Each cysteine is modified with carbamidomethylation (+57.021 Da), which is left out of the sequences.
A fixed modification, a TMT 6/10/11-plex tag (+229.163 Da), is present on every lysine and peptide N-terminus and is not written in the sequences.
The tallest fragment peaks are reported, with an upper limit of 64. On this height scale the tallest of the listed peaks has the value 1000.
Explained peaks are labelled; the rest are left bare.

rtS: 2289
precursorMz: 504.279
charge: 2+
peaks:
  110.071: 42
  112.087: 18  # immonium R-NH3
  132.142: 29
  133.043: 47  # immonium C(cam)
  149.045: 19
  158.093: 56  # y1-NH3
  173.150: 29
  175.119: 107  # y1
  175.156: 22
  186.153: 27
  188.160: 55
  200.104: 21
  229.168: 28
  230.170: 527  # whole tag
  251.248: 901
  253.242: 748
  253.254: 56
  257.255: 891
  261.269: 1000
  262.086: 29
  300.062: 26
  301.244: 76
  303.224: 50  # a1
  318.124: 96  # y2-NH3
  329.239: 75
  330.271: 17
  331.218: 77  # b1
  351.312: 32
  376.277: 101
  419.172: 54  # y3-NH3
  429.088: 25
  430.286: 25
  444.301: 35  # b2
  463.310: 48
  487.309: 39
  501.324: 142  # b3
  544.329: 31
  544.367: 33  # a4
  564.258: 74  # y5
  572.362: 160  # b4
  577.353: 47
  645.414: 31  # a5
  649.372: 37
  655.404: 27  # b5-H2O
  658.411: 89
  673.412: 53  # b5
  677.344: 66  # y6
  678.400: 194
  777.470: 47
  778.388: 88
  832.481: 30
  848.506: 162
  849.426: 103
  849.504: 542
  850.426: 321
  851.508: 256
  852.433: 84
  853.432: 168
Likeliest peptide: TIGATCR, probability 0.90
PTMs: only the fixed ones
Monoisotopic mass: 1006.5433 Da
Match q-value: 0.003
From protein: Peroxisomal multifunctional enzyme type 2 (MGAL_10B024221, A0A8B6HP91)
Protein's organism: Mytilus galloprovincialis
Residues whose order the peaks leave open: none

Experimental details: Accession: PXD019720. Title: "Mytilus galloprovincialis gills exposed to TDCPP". This one is from Mytilus galloprovincialis. Conditions of this sample: run type: fraction series; material: gills; mixed conditions: control, solvent control (acetone) and TDCPP 10 µg/L at 7 and 28 days; extract: high pH reversed-phase peptide fraction; fraction: fraction 5. The proteins were cleaved with trypsin. Acquisition was done on LTQ Orbitrap Elite.